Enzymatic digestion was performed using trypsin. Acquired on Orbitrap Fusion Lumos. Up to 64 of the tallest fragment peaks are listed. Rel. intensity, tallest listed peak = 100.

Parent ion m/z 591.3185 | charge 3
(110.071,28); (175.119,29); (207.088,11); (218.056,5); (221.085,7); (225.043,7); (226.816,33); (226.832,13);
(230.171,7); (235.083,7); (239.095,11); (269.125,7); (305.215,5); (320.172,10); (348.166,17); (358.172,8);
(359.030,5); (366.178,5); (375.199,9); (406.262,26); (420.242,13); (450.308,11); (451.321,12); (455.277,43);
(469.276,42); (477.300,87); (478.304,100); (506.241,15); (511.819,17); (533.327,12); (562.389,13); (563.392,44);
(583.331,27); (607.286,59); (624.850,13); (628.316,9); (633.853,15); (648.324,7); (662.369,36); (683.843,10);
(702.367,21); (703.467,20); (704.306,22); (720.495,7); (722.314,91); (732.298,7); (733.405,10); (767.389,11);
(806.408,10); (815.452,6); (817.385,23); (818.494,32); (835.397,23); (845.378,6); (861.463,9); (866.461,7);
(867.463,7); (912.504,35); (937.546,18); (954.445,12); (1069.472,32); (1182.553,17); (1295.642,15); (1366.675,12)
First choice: no reliable match
Neutral mass: 1770.934 Da